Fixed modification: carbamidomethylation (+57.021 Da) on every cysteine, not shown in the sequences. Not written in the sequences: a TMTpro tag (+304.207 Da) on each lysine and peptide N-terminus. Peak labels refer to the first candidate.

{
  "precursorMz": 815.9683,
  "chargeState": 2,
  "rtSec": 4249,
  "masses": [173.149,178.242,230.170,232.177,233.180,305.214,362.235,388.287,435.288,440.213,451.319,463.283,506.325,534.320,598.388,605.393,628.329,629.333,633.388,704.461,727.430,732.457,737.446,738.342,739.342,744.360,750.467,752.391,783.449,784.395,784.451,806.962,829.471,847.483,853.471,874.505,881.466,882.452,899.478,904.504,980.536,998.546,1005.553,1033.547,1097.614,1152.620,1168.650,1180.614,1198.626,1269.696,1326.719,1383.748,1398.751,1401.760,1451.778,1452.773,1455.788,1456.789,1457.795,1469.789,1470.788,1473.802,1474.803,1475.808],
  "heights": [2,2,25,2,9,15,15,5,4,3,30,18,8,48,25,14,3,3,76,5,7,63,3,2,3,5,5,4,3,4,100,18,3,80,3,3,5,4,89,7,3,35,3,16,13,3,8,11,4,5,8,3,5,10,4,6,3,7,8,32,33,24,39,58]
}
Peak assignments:
451.319: y1 +K
598.388: y2 +F
727.430: y3 +E
784.451: y4 +G
899.478: y5 +N[Deamidated]
998.546: y6 +V
1097.614: y7 +V
1168.650: y8 +A
1269.696: y9 +T
362.235: b1 +G
463.283: b2 +T
534.320: b3 +A
633.388: b4 +V
732.457: b5 +V
847.483: b6 +N[Deamidated]
904.504: b7 +G
1033.547: b8 +E
1180.614: b9 +F
881.466: y5-18
882.452: y5-17
980.536: y6-18
829.471: b6-18
435.288: a2
506.325: a3
605.393: a4
704.461: a5
1005.553: a8
1152.620: a9
806.962: prec-18^2
305.214: intact tag
Peptide call: GTAVVN[Deamidated]GEFK
Reliability: very strong
Runners-up: n/a
Chemical formula: C61[13C]14H121N13[15N]4O22
Theoretical neutral mass: 1629.9223 Da
Precursor mass error: -0.2 ppm
Bonds covered: 9 of 9
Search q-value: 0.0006
From protein: Thioredoxin-dependent peroxide reductase, mitochondrial (PRDX3, P30048)
Organism: Homo sapiens
Neutral mass: 1629.922 Da
Order taken from the database: none

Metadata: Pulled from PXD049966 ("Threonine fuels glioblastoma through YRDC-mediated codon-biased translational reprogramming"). The biological source of the sample is Homo sapiens. Experimental condition: strain: GSC456; material: glioblastoma stem cells; health: glioblastoma; fraction: 04. Digestion protease: trypsin. Instrument = Orbitrap Fusion Lumos; fragmentation = HCD.